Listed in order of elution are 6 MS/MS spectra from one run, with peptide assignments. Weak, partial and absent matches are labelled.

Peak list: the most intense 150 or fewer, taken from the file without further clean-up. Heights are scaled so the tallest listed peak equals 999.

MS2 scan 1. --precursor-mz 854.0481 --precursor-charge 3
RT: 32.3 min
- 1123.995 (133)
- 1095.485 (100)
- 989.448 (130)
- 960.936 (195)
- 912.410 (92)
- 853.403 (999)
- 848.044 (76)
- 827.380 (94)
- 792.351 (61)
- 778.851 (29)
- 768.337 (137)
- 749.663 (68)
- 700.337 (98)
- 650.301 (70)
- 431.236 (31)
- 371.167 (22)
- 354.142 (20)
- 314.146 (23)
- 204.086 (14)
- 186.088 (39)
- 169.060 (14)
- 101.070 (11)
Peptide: GQQGPDGPP[Oxidation]GPP[Oxidation]GSP[Oxidation]GEDGKPGDQGAR
Probability: 0.40
Close rivals: other (confidence 0.60)
Marked peaks: y20^2+ = 960.94, y24^2+ = 1124.00, y21^2+ = 989.45, y23^2+ = 1095.49, y7 = 700.34, y17^2+ = 827.38, y19^2+ = 912.41, parent-H2O^3+ = 848.04, y13^2+ = 650.30, y24^3+ = 749.66, y25^3+ = 792.35, b2 = 186.09, y4 = 431.24, y16^2+ = 778.85, b3 = 314.15, b4 = 371.17, b4-NH3 = 354.14, b2-NH3 = 169.06, imm(Q) = 101.07

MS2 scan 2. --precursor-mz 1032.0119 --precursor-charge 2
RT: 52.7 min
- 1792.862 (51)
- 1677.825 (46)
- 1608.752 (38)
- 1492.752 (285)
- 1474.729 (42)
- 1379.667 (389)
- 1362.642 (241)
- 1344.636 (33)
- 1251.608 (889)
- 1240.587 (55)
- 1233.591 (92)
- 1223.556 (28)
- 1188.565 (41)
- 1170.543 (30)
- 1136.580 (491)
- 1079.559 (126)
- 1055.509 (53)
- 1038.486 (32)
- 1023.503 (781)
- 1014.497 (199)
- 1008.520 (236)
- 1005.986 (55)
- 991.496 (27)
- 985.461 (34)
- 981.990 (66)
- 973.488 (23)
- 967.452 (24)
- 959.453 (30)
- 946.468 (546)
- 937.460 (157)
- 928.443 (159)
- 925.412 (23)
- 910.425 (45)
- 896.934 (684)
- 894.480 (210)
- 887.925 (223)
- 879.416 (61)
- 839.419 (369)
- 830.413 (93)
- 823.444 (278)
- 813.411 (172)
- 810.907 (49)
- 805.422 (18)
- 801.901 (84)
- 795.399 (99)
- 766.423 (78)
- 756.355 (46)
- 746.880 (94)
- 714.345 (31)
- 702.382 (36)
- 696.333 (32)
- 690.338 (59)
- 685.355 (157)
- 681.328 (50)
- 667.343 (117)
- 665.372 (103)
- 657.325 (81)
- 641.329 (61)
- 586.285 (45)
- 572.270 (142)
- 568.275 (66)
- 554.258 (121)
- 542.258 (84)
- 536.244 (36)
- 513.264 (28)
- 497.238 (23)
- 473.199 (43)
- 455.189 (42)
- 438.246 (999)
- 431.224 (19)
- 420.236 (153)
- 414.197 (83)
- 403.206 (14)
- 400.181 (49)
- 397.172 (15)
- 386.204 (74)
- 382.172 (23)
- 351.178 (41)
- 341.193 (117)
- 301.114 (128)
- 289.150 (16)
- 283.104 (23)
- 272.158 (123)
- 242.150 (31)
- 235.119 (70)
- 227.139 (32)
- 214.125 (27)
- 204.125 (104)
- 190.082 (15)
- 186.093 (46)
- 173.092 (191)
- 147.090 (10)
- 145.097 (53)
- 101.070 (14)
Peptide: TAVNGQLQN[Deamidated]GANAGTNLPHGK
Probability: 0.95
Close rivals: none
Marked peaks: y4 = 438.25, y13 = 1251.61, parent-NH3^2+ = 1023.50, y12 = 1136.58, y14 = 1379.67, y17^2+ = 839.42, y15 = 1492.75, y8 = 823.44, y14-NH3 = 1362.64, y10 = 1008.52, y18-NH3^2+ = 887.93, y9 = 894.48, b2 = 173.09, y19-NH3^2+ = 937.46, y4-H2O = 420.24, int. QN[Deamidated]G = 301.11, y11 = 1079.56, b3 = 272.16, b6-NH3 = 554.26, y3 = 341.19, b7-NH3 = 667.34, y6 = 665.37, b8-NH3 = 795.40, y15^2+ = 746.88, y17-H2O^2+ = 830.41, y13-H2O = 1233.59, y16-H2O^2+ = 801.90, int. LQN[Deamidated]G = 414.20, y7 = 766.42, b4 = 386.20, int. PH = 235.12, y14^2+ = 690.34, b13 = 1240.59, b11 = 1055.51, a2 = 145.10, y14-H2O^2+ = 681.33, y16^2+ = 810.91, y17 = 1677.83, b9-NH3 = 910.43, y15-H2O = 1474.73, b17-NH3 = 1608.75, b11-NH3 = 1038.49, int. QL = 242.15, b13-NH3 = 1223.56, y10-NH3 = 991.50, b10-NH3 = 967.45, imm(Q) = 101.07

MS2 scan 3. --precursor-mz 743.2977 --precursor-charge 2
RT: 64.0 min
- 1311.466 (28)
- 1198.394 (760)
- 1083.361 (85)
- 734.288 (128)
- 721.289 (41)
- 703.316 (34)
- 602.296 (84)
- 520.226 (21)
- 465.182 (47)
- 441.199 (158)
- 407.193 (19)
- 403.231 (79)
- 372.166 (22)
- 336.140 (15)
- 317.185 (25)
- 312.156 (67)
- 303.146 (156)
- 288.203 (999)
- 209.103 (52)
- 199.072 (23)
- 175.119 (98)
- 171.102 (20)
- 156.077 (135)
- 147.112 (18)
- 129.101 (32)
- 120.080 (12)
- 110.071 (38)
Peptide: no peptide assigned

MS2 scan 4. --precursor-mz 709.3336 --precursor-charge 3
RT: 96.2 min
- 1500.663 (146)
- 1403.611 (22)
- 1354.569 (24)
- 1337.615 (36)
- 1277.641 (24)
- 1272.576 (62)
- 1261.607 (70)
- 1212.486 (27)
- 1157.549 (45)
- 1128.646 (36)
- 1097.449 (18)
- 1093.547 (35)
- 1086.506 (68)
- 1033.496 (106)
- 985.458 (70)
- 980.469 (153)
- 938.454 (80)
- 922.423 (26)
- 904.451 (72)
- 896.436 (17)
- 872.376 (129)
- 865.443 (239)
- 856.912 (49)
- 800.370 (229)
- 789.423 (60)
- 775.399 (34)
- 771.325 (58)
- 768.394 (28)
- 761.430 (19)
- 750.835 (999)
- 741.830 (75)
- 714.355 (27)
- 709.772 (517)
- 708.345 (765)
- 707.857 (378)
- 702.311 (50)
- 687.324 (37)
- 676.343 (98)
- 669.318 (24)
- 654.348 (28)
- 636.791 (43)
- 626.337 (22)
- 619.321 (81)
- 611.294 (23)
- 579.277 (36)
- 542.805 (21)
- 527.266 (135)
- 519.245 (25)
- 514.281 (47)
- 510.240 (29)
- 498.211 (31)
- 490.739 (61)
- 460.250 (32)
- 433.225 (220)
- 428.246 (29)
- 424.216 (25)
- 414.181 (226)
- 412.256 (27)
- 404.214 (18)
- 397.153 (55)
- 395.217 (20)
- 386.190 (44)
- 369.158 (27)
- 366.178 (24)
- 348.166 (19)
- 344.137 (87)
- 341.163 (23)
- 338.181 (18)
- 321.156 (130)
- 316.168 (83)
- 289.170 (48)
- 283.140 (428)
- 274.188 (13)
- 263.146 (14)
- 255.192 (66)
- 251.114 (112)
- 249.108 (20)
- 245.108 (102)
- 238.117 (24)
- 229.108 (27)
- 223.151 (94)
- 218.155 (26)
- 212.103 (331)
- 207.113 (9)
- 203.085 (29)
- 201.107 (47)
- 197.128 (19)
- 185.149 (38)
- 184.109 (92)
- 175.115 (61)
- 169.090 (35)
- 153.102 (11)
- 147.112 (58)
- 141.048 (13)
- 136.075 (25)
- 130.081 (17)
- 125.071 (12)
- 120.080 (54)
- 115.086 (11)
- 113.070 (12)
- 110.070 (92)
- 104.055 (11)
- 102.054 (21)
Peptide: [Delta:H(2)C(2)]-ANAMLVPMDATITHDDDAAK
Probability: 0.85
Close rivals: other (confidence 0.15)
Marked peaks: y14^2+ = 750.84, b3 = 283.14, b2 = 212.10, y15^2+ = 800.37, b4 = 414.18, y14 = 1500.66, b5 = 527.27, y8 = 872.38, a2 = 184.11, imm(H) = 110.07, int. AML = 316.17, y14-H2O^2+ = 741.83, y9 = 985.46, y10 = 1086.51, y12 = 1272.58, y7 = 771.33, y1 = 147.11, b4-NH3 = 397.15, y13^2+ = 702.31, y16^2+ = 856.91, y11 = 1157.55, y12^2+ = 636.79, y11^2+ = 579.28, b5-NH3 = 510.24, int. AM = 203.09, y17^2+ = 922.42, y5 = 519.25, y13 = 1403.61, b6 = 626.34, int. VP = 197.13, y4 = 404.21, imm(M) = 104.06

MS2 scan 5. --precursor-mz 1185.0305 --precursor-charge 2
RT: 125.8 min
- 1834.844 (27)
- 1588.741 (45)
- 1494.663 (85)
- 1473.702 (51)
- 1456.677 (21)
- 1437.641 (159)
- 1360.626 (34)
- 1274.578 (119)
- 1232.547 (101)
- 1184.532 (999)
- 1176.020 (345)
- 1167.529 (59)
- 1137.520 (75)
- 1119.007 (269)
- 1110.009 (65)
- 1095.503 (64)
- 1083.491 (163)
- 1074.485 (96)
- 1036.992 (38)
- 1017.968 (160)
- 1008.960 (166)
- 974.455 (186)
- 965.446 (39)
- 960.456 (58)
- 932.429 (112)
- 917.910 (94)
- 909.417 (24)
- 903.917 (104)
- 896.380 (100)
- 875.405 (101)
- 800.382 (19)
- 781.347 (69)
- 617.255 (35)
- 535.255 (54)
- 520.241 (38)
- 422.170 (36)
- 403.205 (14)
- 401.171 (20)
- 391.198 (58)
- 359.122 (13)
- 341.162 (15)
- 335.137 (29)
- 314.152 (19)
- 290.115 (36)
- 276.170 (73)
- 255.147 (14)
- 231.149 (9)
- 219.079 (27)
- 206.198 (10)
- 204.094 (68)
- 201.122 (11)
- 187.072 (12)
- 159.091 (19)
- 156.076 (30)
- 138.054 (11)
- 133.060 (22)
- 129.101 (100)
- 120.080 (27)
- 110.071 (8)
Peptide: FKDENFDLQHYGPGWLSMAN
Probability: 0.99
Close rivals: none
Marked peaks: parent-H2O^2+ = 1176.02, b19^2+ = 1119.01, b16^2+ = 974.46, b17-H2O^2+ = 1008.96, b18^2+ = 1083.49, b17^2+ = 1017.97, b11 = 1437.64, b10 = 1274.58, y9 = 932.43, y8 = 875.41, y11 = 1232.55, b7 = 896.38, b18-H2O^2+ = 1074.49, b15^2+ = 917.91, b12 = 1494.66, b9 = 1137.52, b2 = 276.17, b6 = 781.35, y2 = 204.09, b19-H2O^2+ = 1110.01, y10 = 1095.50, b3 = 391.20, y5 = 535.26, y13 = 1473.70, y14 = 1588.74, b16-H2O^2+ = 965.45, b4 = 520.24, int. SMA = 290.12, y4 = 422.17, b5-NH3 = 617.26, y12 = 1360.63, y3 = 335.14, int. SM = 219.08, imm(F) = 120.08, y1 = 133.06, y13-NH3 = 1456.68, imm(W) = 159.09, int. PGW = 341.16, y2-NH3 = 187.07, int. LS = 201.12, imm(H) = 110.07

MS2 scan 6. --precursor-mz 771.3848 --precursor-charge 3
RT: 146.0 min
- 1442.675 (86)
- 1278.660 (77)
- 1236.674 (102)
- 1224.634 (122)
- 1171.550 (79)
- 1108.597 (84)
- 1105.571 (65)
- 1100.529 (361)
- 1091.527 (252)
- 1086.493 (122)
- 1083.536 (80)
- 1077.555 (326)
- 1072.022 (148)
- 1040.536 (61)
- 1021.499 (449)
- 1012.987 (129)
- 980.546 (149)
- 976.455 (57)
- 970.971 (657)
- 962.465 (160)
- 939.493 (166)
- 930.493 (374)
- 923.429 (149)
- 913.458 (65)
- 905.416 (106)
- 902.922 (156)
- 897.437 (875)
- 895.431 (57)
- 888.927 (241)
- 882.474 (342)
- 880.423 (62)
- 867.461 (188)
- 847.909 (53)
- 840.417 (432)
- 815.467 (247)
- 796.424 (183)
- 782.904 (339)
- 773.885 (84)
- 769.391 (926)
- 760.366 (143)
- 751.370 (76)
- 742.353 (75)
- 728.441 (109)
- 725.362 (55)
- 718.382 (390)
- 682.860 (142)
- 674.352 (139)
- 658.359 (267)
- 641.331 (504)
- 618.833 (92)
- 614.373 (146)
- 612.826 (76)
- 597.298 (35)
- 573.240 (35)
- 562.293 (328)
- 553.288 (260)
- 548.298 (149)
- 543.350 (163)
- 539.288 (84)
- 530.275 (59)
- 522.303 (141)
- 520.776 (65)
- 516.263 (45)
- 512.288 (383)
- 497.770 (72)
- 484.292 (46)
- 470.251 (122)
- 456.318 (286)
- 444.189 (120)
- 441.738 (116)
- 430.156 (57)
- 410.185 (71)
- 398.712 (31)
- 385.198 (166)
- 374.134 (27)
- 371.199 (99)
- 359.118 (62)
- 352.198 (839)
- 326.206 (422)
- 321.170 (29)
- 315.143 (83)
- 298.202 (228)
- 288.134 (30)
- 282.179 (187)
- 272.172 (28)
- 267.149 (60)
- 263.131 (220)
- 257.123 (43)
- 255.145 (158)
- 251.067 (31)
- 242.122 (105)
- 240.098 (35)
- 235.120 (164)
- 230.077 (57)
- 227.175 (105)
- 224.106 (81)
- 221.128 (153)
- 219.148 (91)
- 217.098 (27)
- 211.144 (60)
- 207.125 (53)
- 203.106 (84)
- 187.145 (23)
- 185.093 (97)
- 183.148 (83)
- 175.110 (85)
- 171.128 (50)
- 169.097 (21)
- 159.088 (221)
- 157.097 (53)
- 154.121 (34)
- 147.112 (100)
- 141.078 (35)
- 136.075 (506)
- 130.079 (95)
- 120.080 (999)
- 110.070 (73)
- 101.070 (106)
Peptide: TTWQSGVYYFFDSNASPLVK via the M+2 peak
Probability: 0.90
Close rivals: none
Marked peaks: imm(F) = 120.08, y16^2+ = 897.44, imm(Y) = 136.08, y9 = 930.49, y10 = 1077.56, y4 = 456.32, y8 = 815.47, y16-NH3^2+ = 888.93, y5 = 543.35, b8 = 923.43, b7 = 760.37, b9 = 1086.49, y11 = 1224.63, y7 = 728.44, b8-H2O = 905.42, imm(Q) = 101.07, y1 = 147.11, b2-H2O = 185.09, a2 = 175.11, b2 = 203.11, y10^2+ = 539.29, y11^2+ = 612.83, b7-H2O = 742.35, y9-NH3 = 913.46, y10-H2O^2+ = 530.28, a8 = 895.43, int. YFFD = 573.24

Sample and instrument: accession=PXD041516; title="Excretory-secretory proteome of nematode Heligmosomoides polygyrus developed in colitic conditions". The sample was taken from Heligmosomoides polygyrus bakeri. Enzyme used for proteolysis: trypsin. MS used: LTQ Orbitrap Elite.